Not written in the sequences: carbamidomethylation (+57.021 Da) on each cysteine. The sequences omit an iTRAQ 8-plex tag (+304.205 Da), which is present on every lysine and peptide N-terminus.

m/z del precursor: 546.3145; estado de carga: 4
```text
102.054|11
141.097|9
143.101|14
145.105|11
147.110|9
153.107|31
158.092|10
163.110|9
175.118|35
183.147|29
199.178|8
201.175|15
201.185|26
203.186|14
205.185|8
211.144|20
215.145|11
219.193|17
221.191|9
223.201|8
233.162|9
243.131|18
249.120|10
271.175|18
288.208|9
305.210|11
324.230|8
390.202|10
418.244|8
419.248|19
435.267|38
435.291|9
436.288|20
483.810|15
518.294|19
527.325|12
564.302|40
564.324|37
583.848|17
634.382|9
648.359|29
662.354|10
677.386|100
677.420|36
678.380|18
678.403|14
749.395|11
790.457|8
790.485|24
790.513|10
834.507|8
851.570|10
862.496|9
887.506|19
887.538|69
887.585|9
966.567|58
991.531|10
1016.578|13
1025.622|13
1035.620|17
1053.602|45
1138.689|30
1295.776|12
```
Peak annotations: 102.05 imm. E | 158.09 y(1)-NH3 | 175.12 y(1) | 183.15 int. PL-CO | 211.14 int. PL | 243.13 int. LE | 271.18 y(2)-NH3 | 288.21 y(2) | 305.21 tag ion | 324.23 int. PLL | 390.20 int. LEF | 418.24 y(3)-NH3 | 419.25 b(1) | 435.27 y(3) | 483.81 b(3)++ | 518.29 b(4)-H2O++ | 527.33 b(4)++ | 564.32 y(4) | 583.85 b(5)++ | 648.36 b(6)++ | 677.39 y(5) | 678.38 y(5) 13C | 790.49 y(6) | 834.51 b(2)-NH3 | 851.57 b(2) | 887.54 y(7) | 966.57 b(3) | 1016.58 y(8) | 1025.62 a(4) | 1035.62 b(4)-H2O | 1053.60 b(4) | 1295.78 b(6)
Peptide call: NKDSLEPLLEFLR
Chance of being right: 99%
Modified residues: only the fixed ones
Calculated mass: 2181.2619 Da
Mass error: -15.1 ppm
Share of listed intensity explained: 62%
Bond coverage: 12 of 12
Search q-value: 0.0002
Order not fixed by the main ion series: none

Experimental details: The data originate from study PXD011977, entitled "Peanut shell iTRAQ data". The sample derives from Arachis hypogaea. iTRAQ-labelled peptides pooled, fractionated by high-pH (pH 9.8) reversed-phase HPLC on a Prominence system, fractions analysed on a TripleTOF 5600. Sample conditions: run type: fraction series; material: shell; extract: high-pH reversed-phase peptide fraction; itraq channels: mixed treatment conditions. The peptides come from proteins digested with trypsin. Spectra from TripleTOF 5600.